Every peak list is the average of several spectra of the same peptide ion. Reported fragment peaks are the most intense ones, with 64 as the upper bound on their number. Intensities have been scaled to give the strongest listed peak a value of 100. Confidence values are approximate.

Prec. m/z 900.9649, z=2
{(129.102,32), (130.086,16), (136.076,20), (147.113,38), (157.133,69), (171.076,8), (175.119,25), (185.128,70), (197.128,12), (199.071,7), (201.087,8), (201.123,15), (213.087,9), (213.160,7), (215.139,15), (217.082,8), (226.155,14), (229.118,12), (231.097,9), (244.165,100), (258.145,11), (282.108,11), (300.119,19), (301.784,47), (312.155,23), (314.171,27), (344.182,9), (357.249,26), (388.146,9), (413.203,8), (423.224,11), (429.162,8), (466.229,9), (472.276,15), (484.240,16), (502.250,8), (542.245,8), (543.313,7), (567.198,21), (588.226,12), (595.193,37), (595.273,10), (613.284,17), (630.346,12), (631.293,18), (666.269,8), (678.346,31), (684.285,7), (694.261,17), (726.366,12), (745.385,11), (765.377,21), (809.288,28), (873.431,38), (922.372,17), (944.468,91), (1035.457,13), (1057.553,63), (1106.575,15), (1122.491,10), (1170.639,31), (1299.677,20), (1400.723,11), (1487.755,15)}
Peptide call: ALESTELLAENSADLPK (very strong, 99%)
Modified residues: none
Chemical formula: C77H129N19O30
Explained intensity: 58%
Cleavages seen: 13 of 16
Source protein: Miniconductance mechanosensitive channel MscM (mscM, P39285)
Order not fixed by the main ion series: A1-L2, E10-N11
Ion assignments:
- 244.165: y2
- 944.468: y9
- 185.128: b2
- 157.133: a2
- 147.113: y1
- 873.431: y8
- 129.102: y1-H2O
- 1170.639: y11
- 314.171: b3
- 357.249: y3
- 1299.677: y12
- 631.293: b6
- 613.284: b6-H2O
- 130.086: y1-NH3
- 484.240: b5-H2O
- 472.276: y4
- 1487.755: y14
- 201.123: internal DL-CO
- 226.155: y2-H2O
- 229.118: internal DL
- 630.346: y6
- 726.366: b7-H2O
- 1400.723: y13
- 231.097: internal TE
- 213.087: internal TE-H2O
- 388.146: internal NSAD
- 344.182: internal TEL
- 217.082: internal ES
- 502.250: b5
- 201.087: internal AE
- 543.313: y5
- 199.071: internal ES-H2O

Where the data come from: Species sampled: Escherichia coli. The method of fragmentation was HCD.